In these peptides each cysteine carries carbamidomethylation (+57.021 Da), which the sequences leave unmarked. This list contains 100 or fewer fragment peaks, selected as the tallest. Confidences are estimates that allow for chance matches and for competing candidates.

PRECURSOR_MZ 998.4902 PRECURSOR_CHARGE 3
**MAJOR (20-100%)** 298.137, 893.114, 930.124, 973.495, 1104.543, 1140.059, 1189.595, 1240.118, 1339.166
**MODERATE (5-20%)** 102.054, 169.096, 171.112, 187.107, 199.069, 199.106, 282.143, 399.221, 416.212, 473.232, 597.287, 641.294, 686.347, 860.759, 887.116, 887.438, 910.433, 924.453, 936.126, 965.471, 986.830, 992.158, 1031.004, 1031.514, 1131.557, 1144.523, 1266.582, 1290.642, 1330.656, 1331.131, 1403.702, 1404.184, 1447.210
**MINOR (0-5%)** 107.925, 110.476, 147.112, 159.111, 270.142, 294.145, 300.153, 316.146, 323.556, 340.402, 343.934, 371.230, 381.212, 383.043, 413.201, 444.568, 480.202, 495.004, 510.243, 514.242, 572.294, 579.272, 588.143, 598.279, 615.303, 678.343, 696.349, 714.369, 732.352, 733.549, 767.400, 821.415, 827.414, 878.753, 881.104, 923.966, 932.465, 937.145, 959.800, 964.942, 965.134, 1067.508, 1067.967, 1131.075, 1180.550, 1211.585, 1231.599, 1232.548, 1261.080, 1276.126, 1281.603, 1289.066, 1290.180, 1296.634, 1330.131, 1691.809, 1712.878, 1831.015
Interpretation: VSEPTTVAFDVRPGGVVHSFSHNVGPGDK at M+1 (confidence 90%)
Formula: C132H202N38O42; Calculated mass: 2991.4839 Da; Bond coverage: 19 of 28; From protein: Myeloid-derived growth factor (MYDGF, Q969H8); Organism: Homo sapiens; Neutral mass: 2992.449 Da (M+1 peak); Residues the ladder does not order: R12-V17, S19-F20, S21-H22, P26-D28
Fragment ions:
102.05 immonium E
147.11 y1
159.11 a2
169.10 b2-H2O
171.11 VA internal
187.11 b2
199.11 PT internal
282.14 PTT-H2O internal
298.14 b3-H2O
300.15 PTT internal
316.15 b3
399.22 PTTV internal
413.20 b4
416.21 y4
473.23 y5
514.24 b5
572.29 y6
597.29 b6-H2O
615.30 b6
641.29 y12²⁺
686.35 y7
696.35 b7-H2O
714.37 b7
767.40 b8-H2O
893.11 y26³⁺
910.43 y9
923.97 y18²⁺
932.47 b9
936.13 y27³⁺
965.13 y28³⁺
965.47 y28³⁺ 13C
973.50 y19²⁺
992.16 parent-H2O³⁺
1031.00 y20²⁺
1031.51 y20²⁺ 13C
1104.54 y21²⁺
1131.08 y22-H2O²⁺
1131.56 y22-NH3²⁺
1140.06 y22²⁺
1144.52 y11
1189.60 y23²⁺
1231.60 y24-NH3²⁺
1240.12 y24²⁺
1281.60 y12
1290.64 y25²⁺
1330.66 y26-NH3²⁺
1339.17 y26²⁺
1403.70 y27²⁺
1447.21 y28²⁺

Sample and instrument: Sample source (organism): Homo sapiens. How were the ions fragmented? By HCD.